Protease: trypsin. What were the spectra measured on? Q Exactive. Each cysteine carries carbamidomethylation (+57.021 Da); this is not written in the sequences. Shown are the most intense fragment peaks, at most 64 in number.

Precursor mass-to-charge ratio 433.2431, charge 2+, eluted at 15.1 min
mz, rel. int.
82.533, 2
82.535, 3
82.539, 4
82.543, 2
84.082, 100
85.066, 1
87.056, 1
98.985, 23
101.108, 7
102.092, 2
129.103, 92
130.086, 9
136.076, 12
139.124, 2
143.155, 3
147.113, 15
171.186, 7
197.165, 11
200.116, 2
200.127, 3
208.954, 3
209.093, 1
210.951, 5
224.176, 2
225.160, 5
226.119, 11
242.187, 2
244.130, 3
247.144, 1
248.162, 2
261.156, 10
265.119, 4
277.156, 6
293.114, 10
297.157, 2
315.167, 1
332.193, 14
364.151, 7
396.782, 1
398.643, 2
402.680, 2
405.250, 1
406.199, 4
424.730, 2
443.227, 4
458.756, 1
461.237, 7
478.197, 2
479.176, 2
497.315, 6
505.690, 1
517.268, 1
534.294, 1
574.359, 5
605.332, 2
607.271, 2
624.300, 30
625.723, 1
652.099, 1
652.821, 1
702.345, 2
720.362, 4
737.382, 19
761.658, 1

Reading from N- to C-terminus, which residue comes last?
Lysine [K].

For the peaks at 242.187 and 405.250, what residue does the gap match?
Measured gap 163.063 versus residue mass 163.063: a match to tyrosine (Y).

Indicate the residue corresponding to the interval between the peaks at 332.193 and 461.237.
The residue mass of glutamate (E) is 129.043, which matches the gap of 129.044.

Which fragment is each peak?
147.113  y1 +K
261.156  y2 +N
332.193  y3 +A
461.237  y4 +E
624.300  y5 +Y
737.382  y6 +L
242.187  b2 +KL
405.250  b3 +Y
534.294  b4 +E
605.332  b5 +A
129.103  y1-18
130.086  y1-17
244.130  y2-17
315.167  y3-17
443.227  y4-18
607.271  y5-17
720.362  y6-17
224.176  b2-18
225.160  b2-17
517.268  b4-17
702.345  b6-17
101.108  a1
424.730  precursor-17(2+)
364.151  internal-YEA
406.199  internal-LYE
478.197  internal-YEAN
84.082  Imm-K-17
87.056  Imm-N
136.076  Imm-Y

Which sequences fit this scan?
#1 KLYEANK, 99%

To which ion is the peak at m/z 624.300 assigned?
The signal at m/z 624.300 corresponds to y5, namely the last 5 residues (YEANK), charge 1+.

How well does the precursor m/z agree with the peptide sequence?
Expected m/z 433.2425; deviation +1.3 ppm.

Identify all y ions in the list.
y1, y2, y3, y4, y5 and y6.